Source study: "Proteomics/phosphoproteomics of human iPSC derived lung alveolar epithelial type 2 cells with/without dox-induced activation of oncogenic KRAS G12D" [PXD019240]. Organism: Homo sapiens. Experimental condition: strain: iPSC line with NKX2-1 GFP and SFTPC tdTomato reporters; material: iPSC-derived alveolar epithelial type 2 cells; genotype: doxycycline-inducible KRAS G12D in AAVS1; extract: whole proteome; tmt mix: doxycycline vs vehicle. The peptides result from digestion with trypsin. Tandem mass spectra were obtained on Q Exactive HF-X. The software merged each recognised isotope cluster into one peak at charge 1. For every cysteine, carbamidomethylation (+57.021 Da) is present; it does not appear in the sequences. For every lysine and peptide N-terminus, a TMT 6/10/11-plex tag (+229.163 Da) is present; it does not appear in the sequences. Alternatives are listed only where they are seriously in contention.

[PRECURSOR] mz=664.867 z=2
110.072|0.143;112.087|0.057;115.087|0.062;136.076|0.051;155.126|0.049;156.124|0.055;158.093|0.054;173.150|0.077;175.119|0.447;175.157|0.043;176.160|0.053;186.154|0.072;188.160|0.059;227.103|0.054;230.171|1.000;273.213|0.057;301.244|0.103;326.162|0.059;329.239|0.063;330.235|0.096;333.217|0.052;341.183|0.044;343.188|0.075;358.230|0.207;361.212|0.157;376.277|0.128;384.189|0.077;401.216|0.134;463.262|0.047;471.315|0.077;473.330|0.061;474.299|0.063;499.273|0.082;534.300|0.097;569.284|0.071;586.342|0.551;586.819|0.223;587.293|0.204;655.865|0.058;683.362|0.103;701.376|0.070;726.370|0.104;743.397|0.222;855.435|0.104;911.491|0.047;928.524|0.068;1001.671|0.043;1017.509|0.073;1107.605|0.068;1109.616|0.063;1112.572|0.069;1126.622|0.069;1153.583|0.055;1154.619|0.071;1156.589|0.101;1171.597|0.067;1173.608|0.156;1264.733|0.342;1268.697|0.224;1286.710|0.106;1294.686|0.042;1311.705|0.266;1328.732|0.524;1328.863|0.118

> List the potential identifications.
QLDWRPER 0.98

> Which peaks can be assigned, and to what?
112.087 [imm(R-NH3)] | 158.093 [y1-NH3] | 175.119 [y1] | 230.171 [cleaved tag] | 330.235 [a1] | 358.230 [b1] | 384.189 [y3-NH3] | 401.216 [y3] | 471.315 [b2] | 569.284 [int(WRPE)] | 586.342 [b3] | 655.865 [prec-H2O++] | 726.370 [y5-NH3] | 743.397 [y5] | 911.491 [b5-NH3] | 928.524 [b5] | 1126.622 [a7] | 1154.619 [b7] | 1328.732 [prec]

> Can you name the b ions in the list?
b1, b2, b3, b5 and b7.